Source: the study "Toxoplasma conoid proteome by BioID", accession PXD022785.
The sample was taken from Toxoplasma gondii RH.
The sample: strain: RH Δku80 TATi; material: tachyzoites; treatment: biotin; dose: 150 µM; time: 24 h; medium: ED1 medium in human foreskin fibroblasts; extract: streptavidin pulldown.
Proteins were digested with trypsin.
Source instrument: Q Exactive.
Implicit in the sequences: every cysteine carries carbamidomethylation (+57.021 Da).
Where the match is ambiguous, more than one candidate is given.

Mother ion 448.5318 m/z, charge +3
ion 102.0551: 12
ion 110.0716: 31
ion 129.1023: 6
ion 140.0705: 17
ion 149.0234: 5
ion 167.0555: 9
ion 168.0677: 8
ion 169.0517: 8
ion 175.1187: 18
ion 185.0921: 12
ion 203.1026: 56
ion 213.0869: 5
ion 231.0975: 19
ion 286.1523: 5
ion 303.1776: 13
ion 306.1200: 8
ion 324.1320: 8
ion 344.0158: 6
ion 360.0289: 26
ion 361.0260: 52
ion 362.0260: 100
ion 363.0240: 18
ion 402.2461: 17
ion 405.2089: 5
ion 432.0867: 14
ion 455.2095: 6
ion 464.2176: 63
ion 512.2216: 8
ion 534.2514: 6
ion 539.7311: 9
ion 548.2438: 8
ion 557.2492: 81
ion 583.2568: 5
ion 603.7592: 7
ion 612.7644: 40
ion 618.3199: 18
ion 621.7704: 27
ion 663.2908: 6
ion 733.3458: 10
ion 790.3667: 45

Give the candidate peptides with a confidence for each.
TEGEHGDSEVQR - 99%

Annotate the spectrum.
- E immonium, 102.0551
- H immonium, 110.0716
- y1, 175.1187
- a2, 203.1026
- b2-H2O, 213.0869
- b2, 231.0975
- y2-NH3, 286.1523
- y2, 303.1776
- internal GEH-H2O, 306.1200
- internal GEH, 324.1320
- y3, 402.2461
- y8-H2O(2+), 455.2095
- y8(2+), 464.2176
- y10-H2O(2+), 548.2438
- y10(2+), 557.2492
- y11-H2O(2+), 612.7644
- y5, 618.3199
- y11(2+), 621.7704
- y6, 733.3458
- y7, 790.3667

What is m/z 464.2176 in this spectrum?
The m/z 464.2176 peak is y8(2+), meaning the last 8 residues (HGDSEVQR), charge 2+.

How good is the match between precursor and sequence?
The error is -1.0 ppm relative to the theoretical m/z of 448.5323.

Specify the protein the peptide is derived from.
26S protease regulatory subunit 8, putative (BN1205_073480, B9PKJ6), residues 263 to 274.

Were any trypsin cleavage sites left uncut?
It has none.